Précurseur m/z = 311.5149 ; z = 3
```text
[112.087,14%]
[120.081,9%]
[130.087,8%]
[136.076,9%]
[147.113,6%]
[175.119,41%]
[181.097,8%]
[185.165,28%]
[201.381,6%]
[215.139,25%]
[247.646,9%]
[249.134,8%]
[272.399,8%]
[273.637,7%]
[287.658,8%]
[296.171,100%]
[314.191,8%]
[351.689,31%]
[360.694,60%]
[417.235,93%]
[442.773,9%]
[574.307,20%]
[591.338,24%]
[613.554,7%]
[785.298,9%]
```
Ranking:
  VIEPYRR - 0.99
Modifications: none
Elemental formula: C42H69N13O11
Error: -1.2 ppm
Intensity explained: 80%
Cleavages seen: 5 of 6
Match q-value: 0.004
Neutral mass: 931.523 Da
Residues the ladder does not order: Y5-R6
Ion assignments:
```text
[112.087,14%] = immonium R-NH3
[120.081,9%] = ?
[130.087,8%] = ?
[136.076,9%] = immonium Y
[147.113,6%] = ?
[175.119,41%] = y1
[181.097,8%] = ?
[185.165,28%] = a2
[201.381,6%] = ?
[215.139,25%] = ?
[247.646,9%] = y3^2
[249.134,8%] = ?
[272.399,8%] = ?
[273.637,7%] = ?
[287.658,8%] = y4-NH3^2
[296.171,100%] = y4^2
[314.191,8%] = y2-NH3
[351.689,31%] = y5-H2O^2
[360.694,60%] = y5^2
[417.235,93%] = y6^2
[442.773,9%] = ?
[574.307,20%] = y4-NH3
[591.338,24%] = y4
[613.554,7%] = ?
[785.298,9%] = ?
```

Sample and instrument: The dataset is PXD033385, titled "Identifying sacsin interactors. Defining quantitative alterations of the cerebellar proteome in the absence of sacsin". The study's record names Homo sapiens and Mus musculus. Sample conditions: strain: C57BL/6; material: cerebellum; genotype: wild type; extract: whole tissue lysate (8 M urea); method: Orbitrap Exploris 480. Proteins were subjected to digestion with trypsin. Method used for fragmentation: HCD.